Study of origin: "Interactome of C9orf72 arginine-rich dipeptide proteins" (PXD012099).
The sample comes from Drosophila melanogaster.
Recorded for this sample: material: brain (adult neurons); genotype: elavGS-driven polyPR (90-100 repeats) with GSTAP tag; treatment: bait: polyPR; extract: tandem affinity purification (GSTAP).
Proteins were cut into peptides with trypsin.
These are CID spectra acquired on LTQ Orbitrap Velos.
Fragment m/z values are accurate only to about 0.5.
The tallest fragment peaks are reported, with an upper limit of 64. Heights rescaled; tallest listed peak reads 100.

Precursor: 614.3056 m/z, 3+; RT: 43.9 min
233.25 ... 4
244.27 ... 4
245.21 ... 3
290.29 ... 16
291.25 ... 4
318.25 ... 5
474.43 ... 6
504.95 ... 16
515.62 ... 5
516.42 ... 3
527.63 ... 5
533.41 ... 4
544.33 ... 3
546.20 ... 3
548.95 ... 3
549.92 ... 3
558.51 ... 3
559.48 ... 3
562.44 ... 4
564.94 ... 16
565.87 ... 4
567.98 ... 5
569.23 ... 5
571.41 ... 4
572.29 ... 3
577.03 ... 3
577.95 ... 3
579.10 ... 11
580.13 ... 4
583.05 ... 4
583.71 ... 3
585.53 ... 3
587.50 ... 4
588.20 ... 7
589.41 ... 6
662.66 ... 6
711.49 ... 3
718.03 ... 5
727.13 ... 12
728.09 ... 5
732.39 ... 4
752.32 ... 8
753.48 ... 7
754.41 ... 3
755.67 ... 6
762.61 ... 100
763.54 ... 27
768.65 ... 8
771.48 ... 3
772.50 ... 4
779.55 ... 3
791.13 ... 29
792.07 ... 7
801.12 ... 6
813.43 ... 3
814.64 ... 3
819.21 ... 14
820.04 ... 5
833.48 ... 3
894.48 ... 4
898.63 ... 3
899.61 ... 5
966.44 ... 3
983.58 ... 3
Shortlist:
#1 (cam)-FLAEEADKKYDEVAR (probable)
Modified residues: carbamidomethylation on the N-terminus; Mass error: -2.9 ppm; Share of listed intensity explained: 39%; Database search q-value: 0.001; Residues the ladder does not order: E4-A6, Y10-D11, E12-R15
Fragment annotation: {"y13^2+": 762.61, "y8^2+": 504.95, "a2": 290.29, "y14^2+": 819.21, "y12^2+": 727.13, "y6": 752.32, "y4": 474.43, "b2": 318.25, "y9^2+": 562.44, "b7": 833.48}